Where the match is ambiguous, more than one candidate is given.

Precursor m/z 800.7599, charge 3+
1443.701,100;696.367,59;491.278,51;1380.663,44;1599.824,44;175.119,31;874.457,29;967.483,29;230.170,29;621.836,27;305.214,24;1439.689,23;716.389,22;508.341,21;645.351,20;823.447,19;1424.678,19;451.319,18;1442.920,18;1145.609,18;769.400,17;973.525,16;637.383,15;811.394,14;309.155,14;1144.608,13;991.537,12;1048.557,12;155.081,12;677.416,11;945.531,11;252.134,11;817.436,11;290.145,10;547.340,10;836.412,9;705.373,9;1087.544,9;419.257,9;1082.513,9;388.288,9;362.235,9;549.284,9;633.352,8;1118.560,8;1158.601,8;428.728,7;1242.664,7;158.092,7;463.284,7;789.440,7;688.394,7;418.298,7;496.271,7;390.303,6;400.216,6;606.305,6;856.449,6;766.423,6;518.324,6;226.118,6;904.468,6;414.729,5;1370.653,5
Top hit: [+304.2071]-GEPGATGVQGPPGPAGEEGK[+304.2071] (prob. 99%)
Mods: a TMTpro tag on the N-terminus and a TMTpro tag on K20
Error: +0.0 ppm
Share of listed intensity explained: 41%
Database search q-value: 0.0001
Source protein: Collagen alpha-1(I) chain (Col1a1, P11087)
Position in protein: 438-457
Order not fixed by the main ion series: P3-G4, Q9-G10, P14-A15
What each peak is: int. PGA 226.118, int. GPP 252.134, whole tag 305.214, int. GPPG 309.155, b(1) 362.235, y(1) 451.319, a(2) 463.284, b(2) 491.278, y(7)++ 496.271, y(2) 508.341, y(10)++ 621.836, y(3) 637.383, b(4) 645.351, a(5) 688.394, y(12)-H2O++ 705.373, b(5) 716.389, y(4) 766.423, a(6) 789.440, b(6) 817.436, y(5) 823.447, b(7)-H2O 856.449, b(7) 874.457, a(8) 945.531, b(8) 973.525, y(7) 991.537, y(8) 1048.557, y(9) 1145.609, b(10) 1158.601, y(10) 1242.664

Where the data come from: Biological source: Mus musculus. Recorded for this sample: material: chondrocytes; extract: total protein (unenriched); fraction: 04. The proteins had been digested by trypsin. Recorded on Orbitrap Fusion Lumos.